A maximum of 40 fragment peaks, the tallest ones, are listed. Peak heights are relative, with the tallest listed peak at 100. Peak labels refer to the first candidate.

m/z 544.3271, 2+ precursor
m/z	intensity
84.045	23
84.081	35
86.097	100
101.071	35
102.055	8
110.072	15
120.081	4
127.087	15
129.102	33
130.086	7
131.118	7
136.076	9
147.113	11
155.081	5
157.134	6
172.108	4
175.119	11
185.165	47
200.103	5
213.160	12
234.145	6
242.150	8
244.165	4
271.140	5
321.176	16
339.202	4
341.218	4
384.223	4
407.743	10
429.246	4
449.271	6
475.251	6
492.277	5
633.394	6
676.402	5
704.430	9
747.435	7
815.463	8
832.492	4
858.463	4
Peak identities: 147.11 y_1 +K; 234.15 y_2 +S; 321.18 y_3 +S; 492.28 y_4 +K(carb); 676.40 y_6 +AL; 747.44 y_7 +A; 213.16 b_2 +VL; 341.22 b_3 +Q; 129.10 y_1-H2O; 130.09 y_1-NH3; 475.25 y_4-NH3; 858.46 y_8-NH3; 429.25 y_8-H2O 2+; 185.17 a_2; 172.11 internal QA-CO; 200.10 internal QA; 242.15 internal LQ; 271.14 internal QAA; 384.22 internal LQAA; 84.05 Q-NH3 immonium; 84.08 K-NH3 immonium; 86.10 L/I immonium; 101.07 Q immonium
Shortlist:
1) VLQAALK(carb)SSK [low, 60%]
2) (carb)-VLQAALKSSK [very low, 30%]
Observed mass: 1086.640 Da

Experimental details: Digestion protease: trypsin. Fragmentation type: HCD.